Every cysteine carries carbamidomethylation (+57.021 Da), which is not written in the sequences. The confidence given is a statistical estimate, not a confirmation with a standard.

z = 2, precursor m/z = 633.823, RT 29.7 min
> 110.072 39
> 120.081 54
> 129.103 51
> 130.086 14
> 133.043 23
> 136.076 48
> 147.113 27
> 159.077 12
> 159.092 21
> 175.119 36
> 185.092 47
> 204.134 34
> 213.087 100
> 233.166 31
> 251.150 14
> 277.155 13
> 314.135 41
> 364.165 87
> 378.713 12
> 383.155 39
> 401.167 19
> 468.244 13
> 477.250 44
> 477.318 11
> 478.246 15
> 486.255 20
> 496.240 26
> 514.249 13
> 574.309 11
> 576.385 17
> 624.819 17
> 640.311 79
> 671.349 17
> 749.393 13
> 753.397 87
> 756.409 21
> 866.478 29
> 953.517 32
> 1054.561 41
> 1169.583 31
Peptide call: PDTSIIYLCGK (almost certain, 99%)
Elemental formula: C56H91N13O18S
Organism: Homo sapiens
Neutral mass: 1265.631 Da
Order not shown by the fragments: none
Assignments:
| m/z | ion |
|---|---|
| 129.103 | y_1-H2O |
| 130.086 | y_1-NH3 |
| 133.043 | imm(C(cam)) |
| 136.076 | imm(Y) |
| 147.113 | y_1 |
| 185.092 | a_2 |
| 204.134 | y_2 |
| 213.087 | b_2 |
| 277.155 | int(IY) |
| 314.135 | b_3 |
| 364.165 | y_3 |
| 383.155 | b_4-H2O |
| 401.167 | b_4 |
| 477.250 | y_4 |
| 486.255 | a_5 |
| 496.240 | b_5-H2O |
| 514.249 | b_5 |
| 624.819 | prec-H2O^2 |
| 640.311 | y_5 |
| 753.397 | y_6 |
| 866.478 | y_7 |
| 953.517 | y_8 |
| 1054.561 | y_9 |
| 1169.583 | y_10 |

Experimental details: The sample was obtained from Homo sapiens. Sample details: run type: fraction series; strain: Hep3B; material: cells; health: hepatocellular carcinoma; method: Q Exactive, data-dependent LC-MS/MS; fraction: fraction 13. Fragmentation by HCD.